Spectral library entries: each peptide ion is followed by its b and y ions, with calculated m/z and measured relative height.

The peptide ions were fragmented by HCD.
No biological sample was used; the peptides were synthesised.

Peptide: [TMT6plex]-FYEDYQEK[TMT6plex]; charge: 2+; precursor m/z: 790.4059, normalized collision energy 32
  (376.276 100) = y1
  (784.371 99) = b4
  (796.440 84) = y4
  (1203.573 47) = y7
  (377.239 46) = b1
  (505.318 44) = y2
  (1204.536 41) = b7
  (911.467 36) = y5
  (669.345 26) = b3
  (540.302 23) = b2
  (1040.510 21) = y6
  (1075.493 20) = b6
  (633.377 19) = y3
  (947.435 16) = b5

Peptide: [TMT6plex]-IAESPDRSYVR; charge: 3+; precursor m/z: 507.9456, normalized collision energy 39
  (490.251 100) = y8++
  (175.119 89) = y1
  (543.334 85) = b3
  (340.696 84) = y5++
  (414.291 46) = b2
  (624.825 43) = b9++
  (630.366 43) = b4
  (524.283 38) = y4
  (343.254 30) = b1
  (674.359 29) = b10++
  (590.291 28) = y10++
  (499.777 18) = b7++
  (842.446 18) = b6
  (437.251 12) = y3
  (446.735 8) = y7++
  (274.187 7) = y2
  (554.773 5) = y9++
  (680.384 5) = y5
  (398.209 2) = y6++
  (892.464 2) = y7

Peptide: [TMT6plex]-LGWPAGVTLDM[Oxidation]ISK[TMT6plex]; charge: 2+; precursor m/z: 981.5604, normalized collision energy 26
  (586.355 100) = b3
  (1376.766 55) = y11
  (343.254 27) = b1
  (723.427 27) = y4
  (1239.693 27) = b10
  (376.276 18) = y1
  (400.276 18) = b2
  (910.535 18) = b7
  (463.308 9) = y2
  (688.886 9) = y11++
  (754.445 9) = b5
  (1052.586 9) = y7
  (1208.676 9) = y9

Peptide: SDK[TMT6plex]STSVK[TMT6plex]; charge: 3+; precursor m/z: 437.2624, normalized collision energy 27
  (562.376 100) = y3
  (376.276 65) = y1
  (475.344 43) = y2
  (560.324 38) = b3
  (280.666 16) = b3++
  (647.356 14) = b4
  (554.361 12) = y6++
  (663.424 12) = y4
  (203.066 11) = b2
  (324.182 6) = b4++
  (748.404 5) = b5
  (238.176 3) = y2++
  (374.706 3) = b5++
  (750.456 3) = y5
  (835.436 3) = b6
  (332.216 2) = y4++
  (418.222 2) = b6++
  (611.874 2) = y7++

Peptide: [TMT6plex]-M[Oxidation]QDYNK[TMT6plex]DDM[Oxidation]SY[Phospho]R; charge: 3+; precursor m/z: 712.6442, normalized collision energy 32
  (742.858 100) = b8++
  (758.821 99) = y9++
  (620.291 71) = b3
  (652.216 60) = y4
  (175.119 40) = y1
  (767.243 33) = y5
  (627.831 14) = b6++
  (377.206 13) = b1
  (418.149 13) = y2
  (816.376 13) = b9++
  (505.181 12) = y3
  (981.407 12) = b11++
  (880.363 9) = y11++
  (505.264 6) = b2
  (859.892 6) = b10++

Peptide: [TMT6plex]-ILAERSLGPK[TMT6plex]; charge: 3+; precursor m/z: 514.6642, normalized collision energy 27
  (600.369 100) = y9++
  (443.787 98) = y6++
  (530.350 98) = y3
  (406.763 88) = b5++
  (473.328 65) = y2
  (656.418 42) = b4
  (730.466 39) = y5
  (237.168 38) = y2++
  (343.254 37) = b1
  (265.679 32) = y3++
  (450.279 27) = b6++
  (543.827 24) = y8++
  (643.434 23) = y4
  (506.821 21) = b7++
  (376.276 19) = y1
  (535.332 19) = b8++
  (527.375 18) = b3
  (456.338 16) = b2
  (508.309 9) = y7++
  (322.221 7) = y4++

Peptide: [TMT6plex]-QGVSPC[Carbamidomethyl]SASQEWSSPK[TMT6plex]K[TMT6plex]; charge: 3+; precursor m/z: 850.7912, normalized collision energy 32
  (601.351 100) = b4
  (595.869 88) = y6++
  (830.586 78) = y3
  (514.319 71) = b3
  (975.511 67) = y13++
  (358.229 61) = b1
  (415.797 57) = y3++
  (1004.650 53) = y5
  (1019.027 49) = y14++
  (502.829 44) = y5++
  (459.313 42) = y4++
  (917.618 41) = y4
  (1097.072 38) = y16++
  (376.276 37) = y1
  (767.935 28) = y9++
  (1016.503 28) = b8
  (660.390 25) = y7++
  (1190.730 24) = y6
  (724.419 22) = y8++
  (415.250 21) = b2
  (1360.636 20) = b11
  (858.434 18) = b6
  (846.970 17) = y11++
  (1088.049 16) = b16++
  (945.466 15) = b7
  (1103.535 15) = b9
  (926.985 8) = y12++
  (1068.562 8) = y15++
  (1319.772 8) = y7
  (803.454 7) = y10++
  (733.534 6) = y2
  (1231.594 6) = b10

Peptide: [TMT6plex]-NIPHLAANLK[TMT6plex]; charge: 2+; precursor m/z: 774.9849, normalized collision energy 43
  (344.213 100) = b1
  (457.297 43) = b2
  (376.276 26) = y1
  (1092.673 19) = y8
  (745.477 18) = y5
  (489.360 13) = y2
  (691.409 12) = b4
  (674.440 11) = y4
  (858.561 10) = y6
  (603.403 8) = y3
  (875.530 6) = b6
  (804.493 5) = b5
  (995.620 5) = y7

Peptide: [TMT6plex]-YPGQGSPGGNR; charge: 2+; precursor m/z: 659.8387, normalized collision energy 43
  (393.234 100) = b1
  (926.444 76) = y10
  (175.119 42) = y1
  (500.258 36) = y5
  (644.311 19) = y7
  (829.391 15) = y9
  (732.388 11) = b5
  (819.420 11) = b6
  (675.366 10) = b4
  (547.308 9) = b3
  (587.290 8) = y6
  (772.370 5) = y8
  (346.183 4) = y3
  (403.205 4) = y4
  (289.162 3) = y2
  (490.286 3) = b2
  (250.632 2) = y5++
  (463.726 2) = y10++
  (1030.516 2) = b9
  (973.494 1) = b8

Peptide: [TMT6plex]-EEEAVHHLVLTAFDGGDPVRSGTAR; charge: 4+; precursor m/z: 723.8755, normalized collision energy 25
  (859.945 100) = y17++
  (422.243 67) = y8++
  (531.264 67) = b7++
  (536.778 67) = y11++
  (587.806 67) = b8++
  (637.341 67) = b9++
  (657.013 67) = y19+++
  (916.487 67) = y18++
  (810.410 33) = y16++
  (910.973 33) = b14++
  (924.462 33) = b6
  (1025.508 33) = b17++

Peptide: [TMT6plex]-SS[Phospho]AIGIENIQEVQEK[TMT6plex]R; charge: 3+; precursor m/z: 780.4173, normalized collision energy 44
  (175.119 100) = y1
  (317.202 51) = b1
  (266.692 37) = y2++
  (532.377 35) = y2
  (444.777 26) = y5++
  (725.343 21) = b5
  (888.546 17) = y5
  (668.322 16) = b4
  (928.526 16) = y14++
  (1017.589 15) = y6
  (1145.648 13) = y7
  (836.465 12) = y12++
  (686.891 11) = y9++
  (789.478 11) = y4
  (838.427 10) = b6
  (484.201 9) = b2
  (573.327 9) = y7++
  (751.412 9) = y10++
  (331.213 8) = y3++
  (509.298 8) = y6++
  (893.007 8) = y13++
  (1372.775 8) = y9
  (629.869 7) = y8++
  (555.238 6) = b3
  (661.419 6) = y3
  (967.470 6) = b7
  (1258.732 6) = y8
  (807.954 4) = y11++
  (1501.817 4) = y10
  (395.243 3) = y4++